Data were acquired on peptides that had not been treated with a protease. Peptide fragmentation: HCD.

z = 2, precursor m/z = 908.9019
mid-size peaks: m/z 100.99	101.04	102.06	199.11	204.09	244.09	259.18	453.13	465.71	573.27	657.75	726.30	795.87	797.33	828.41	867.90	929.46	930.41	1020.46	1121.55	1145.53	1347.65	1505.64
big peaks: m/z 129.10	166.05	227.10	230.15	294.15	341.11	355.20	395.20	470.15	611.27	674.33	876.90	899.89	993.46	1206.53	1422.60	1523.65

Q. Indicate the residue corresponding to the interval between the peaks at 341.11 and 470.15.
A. The gap equals 129.04 and corresponds to glutamate (E), which has a residue mass of 129.04.

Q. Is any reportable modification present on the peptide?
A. Yes, list cyclisation to pyroglutamate on the N-terminus and oxidation on M16.

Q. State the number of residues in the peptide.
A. 16 amino acid residues.

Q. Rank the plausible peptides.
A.
1) (pyro)-QDNEPEKPVADSETKM(ox)	99%

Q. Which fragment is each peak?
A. y1 +M(ox) 166.05, y2 +K 294.15, y3 +T 395.20, y5 +SE 611.27, y6 +D 726.30, y7 +A 797.33, y9 +PV 993.46, y10 +K 1121.55, y12 +PE 1347.65, y12^2+ 674.33, y14^2+ +NE 795.87, b3 +(pyro)-QDN 341.11, b4 +E 470.15, b9 1020.46, b11 +AD 1206.53, b13 +SE 1422.60, b14 +T 1523.65, y2-64 230.15, y9-64 929.46, b4-17 453.13, b14-18 1505.64, p-64^2+ 876.90, p-18^2+ 899.89, int. EP-28 199.11, int. EP 227.10, int. NE 244.09, int. PEK 355.20, Imm-E 102.06

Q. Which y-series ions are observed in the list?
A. y1, y2, y3, y5, y6, y7, y9, y10, y12 and y14.

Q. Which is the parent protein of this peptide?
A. Excitatory amino acid transporter 1 (Slc1a3, P56564), residues 528 to 543.

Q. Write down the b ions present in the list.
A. b3, b4, b9, b11, b13 and b14.